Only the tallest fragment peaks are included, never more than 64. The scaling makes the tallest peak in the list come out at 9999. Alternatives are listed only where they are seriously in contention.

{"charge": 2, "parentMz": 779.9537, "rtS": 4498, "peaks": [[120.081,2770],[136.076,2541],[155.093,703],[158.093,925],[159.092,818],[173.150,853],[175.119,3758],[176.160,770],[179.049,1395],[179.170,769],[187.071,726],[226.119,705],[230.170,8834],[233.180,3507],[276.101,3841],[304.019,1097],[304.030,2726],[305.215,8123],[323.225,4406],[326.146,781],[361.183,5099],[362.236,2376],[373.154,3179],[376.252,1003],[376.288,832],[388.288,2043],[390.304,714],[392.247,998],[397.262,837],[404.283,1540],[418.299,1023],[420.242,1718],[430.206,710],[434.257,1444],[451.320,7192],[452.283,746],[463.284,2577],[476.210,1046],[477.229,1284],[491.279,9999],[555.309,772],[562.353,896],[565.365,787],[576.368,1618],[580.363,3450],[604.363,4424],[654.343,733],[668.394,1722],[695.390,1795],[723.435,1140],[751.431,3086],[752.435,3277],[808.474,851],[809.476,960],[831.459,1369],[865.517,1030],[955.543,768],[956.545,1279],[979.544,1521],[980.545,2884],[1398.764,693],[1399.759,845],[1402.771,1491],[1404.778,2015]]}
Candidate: (tmtpro)-GEIFLDEK(tmtpro)
Assignment confidence: confident
Theoretical neutral mass: 1557.8900 Da
Precursor error: +1.9 ppm
Explained intensity: 39%
Bonds covered: 7 of 7
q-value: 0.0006
Order not shown by the fragments: none
Peak labels:
mz,ion
491.279,b2
305.215,whole tag
451.320,y1
604.363,b3
580.363,y2
751.431,b4
120.081,imm. F
463.284,a2
362.236,b1
695.390,y3
576.368,a3
979.544,b6
723.435,a4
562.353,y2-H2O
808.474,y4
955.543,y5

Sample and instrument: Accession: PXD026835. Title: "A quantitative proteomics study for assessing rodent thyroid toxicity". The biological source of the sample is Rattus norvegicus. Experimental condition: strain: Wistar (RjHan:WI), male; material: liver; fraction: 1. Cleavage enzyme: trypsin. Mass spectrometer Q Exactive HF, fragmentation HCD.